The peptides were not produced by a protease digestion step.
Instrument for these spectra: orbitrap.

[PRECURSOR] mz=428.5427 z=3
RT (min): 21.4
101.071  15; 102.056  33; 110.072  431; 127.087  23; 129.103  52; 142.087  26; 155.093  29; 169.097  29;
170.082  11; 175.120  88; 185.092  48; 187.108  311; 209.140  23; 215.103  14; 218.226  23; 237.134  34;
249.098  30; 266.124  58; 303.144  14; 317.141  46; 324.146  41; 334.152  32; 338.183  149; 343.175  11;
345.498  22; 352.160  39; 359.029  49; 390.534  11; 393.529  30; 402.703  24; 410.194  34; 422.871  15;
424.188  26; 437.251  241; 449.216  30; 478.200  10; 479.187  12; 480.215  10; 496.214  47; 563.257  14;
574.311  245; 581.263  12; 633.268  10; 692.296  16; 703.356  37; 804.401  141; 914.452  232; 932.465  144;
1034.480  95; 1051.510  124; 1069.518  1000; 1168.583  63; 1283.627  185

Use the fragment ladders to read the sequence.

The precursor ion at m/z 428.5427 carries charge 3+, so its neutral mass is 1282.606 Da.

y ions: C-terminus first, starting mass water plus a proton (19.018):
y1 175.120: +156.102 = R
y2 338.183: +163.063 = Y
y3 437.251: +99.068 = V
y4 574.311: +137.060 = H
y5 703.356: +129.045 = E
y6 804.401: +101.045 = T
y7 932.465: +128.064 = Q
y8 1069.518: +137.053 = H
y9 1168.583: +99.065 = V
Taking the last y ion from MH+ leaves 115.03 = D

b-ion ladder, read starting at the N-terminus, from a single proton (1.007):
b2 215.103: +214.096 = a mass that would fit D + V
b3 352.160: +137.057 = H
b4 480.215: +128.055 = Q
b5 581.263: +101.048 = T

The peptide DVHQTEHVYR is the match, with a theoretical mass of 1282.605 Da.

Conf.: 0.99
Explained peaks:
101.071 imm Q
102.056 imm E
110.072 imm H
175.120 y1
187.108 a2
209.140 int(VH-28)
215.103 b2
237.134 int(VH)
266.124 int(HQ)
334.152 b3-18
338.183 y2
343.175 y5-18(2+)
352.160 b3
402.703 y6(2+)
422.871 precursor-17(3+)
424.188 b7(2+)
437.251 y3
480.215 b4
496.214 int(HQTE)
563.257 b5-18
574.311 y4
581.263 b5
692.296 b6-18
703.356 y5
804.401 y6
914.452 y7-18
932.465 y7
1051.510 y8-18
1069.518 y8
1168.583 y9